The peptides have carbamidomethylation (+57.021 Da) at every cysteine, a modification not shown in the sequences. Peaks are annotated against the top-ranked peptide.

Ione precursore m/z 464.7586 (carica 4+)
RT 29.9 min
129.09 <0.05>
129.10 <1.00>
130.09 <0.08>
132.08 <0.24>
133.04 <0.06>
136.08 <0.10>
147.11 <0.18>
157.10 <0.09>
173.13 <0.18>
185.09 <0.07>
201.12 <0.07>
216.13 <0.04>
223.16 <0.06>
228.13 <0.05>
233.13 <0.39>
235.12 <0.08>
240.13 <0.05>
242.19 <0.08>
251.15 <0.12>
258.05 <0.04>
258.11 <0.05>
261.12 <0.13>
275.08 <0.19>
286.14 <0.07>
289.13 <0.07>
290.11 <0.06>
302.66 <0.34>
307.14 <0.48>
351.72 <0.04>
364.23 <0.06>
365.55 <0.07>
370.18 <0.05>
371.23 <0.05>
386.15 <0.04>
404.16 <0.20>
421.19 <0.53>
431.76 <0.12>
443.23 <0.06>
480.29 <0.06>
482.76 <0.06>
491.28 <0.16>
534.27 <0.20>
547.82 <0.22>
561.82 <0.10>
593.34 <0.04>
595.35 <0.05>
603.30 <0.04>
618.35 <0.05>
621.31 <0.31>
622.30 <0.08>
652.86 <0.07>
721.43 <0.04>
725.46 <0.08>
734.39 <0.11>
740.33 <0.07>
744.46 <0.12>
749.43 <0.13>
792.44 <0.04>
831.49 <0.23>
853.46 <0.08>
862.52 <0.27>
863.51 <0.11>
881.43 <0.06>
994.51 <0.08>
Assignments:
ion	m/z
y1 +K	147.11
y2 +C	307.14
y3 +N	421.19
y4 +L	534.27
y5 +S	621.31
y6 +L	734.39
y8 +PY	994.51
b2 +IK	242.19
b3 +E	371.23
b6 +QLL	725.46
b7 +H	862.52
b7(2+)	431.76
b8(2+) +P	480.29
b9(2+) +Y	561.82
b10(2+) +L	618.35
y1-H2O	129.10
y1-NH3	130.09
y2-NH3	290.11
y3-NH3	404.16
y5-H2O	603.30
b5-NH3	595.35
b11-H2O(2+)	652.86
int. LLH	364.23
immonium C(cam)	133.04
immonium Y	136.08
Interpretation: IKEQLLHPYLSLNCK, 0.99
Elemental formula: C84H138N22O23S; Precursor mass error: +1.5 ppm; Matched intensity: 52%; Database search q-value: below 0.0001; Precursor neutral mass: 1855.005 Da; Order taken from the database: I1-K2, Q4-L6

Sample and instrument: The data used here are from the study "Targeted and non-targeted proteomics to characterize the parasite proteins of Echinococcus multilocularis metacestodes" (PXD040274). Sample organism: Echinococcus multilocularis. Proteolysis: trypsin. For these spectra the fragmentation method was HCD.